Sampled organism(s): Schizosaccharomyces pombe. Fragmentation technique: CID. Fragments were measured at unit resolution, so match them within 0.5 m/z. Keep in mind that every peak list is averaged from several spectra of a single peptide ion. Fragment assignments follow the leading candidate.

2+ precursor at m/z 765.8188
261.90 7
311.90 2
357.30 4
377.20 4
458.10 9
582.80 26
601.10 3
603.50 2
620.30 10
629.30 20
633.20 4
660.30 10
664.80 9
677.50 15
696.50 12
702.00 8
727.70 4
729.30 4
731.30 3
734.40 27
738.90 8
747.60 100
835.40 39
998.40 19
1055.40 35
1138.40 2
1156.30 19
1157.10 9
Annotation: 377.20 y3 +DSR, 620.30 y5 +DQ, 734.40 y6 +N, 835.40 y7 +T, 998.40 y8 +Y, 1055.40 y9 +G, 1156.30 y10 +T, 629.30 y11(2+) +T, 664.80 y12(2+) +A, 696.50 b7, 1138.40 y10-H2O, 357.30 b4-H2O, 458.10 b5-H2O
Sequences that fit: {"DSATTGYTNDQDSR": "very high, 99%"}
Modified residues: none
Elemental formula: C59H91N19O29
Monoisotopic mass: 1529.6230 Da
Share of listed intensity explained: 50%
Backbone bonds with an ion: 9 of 13
From protein: E3 ubiquitin-protein ligase ptr1 (ptr1, O13834)
Protein positions: 2575-2588
Order taken from the database: D1-S2, D10-Q11, D12-R14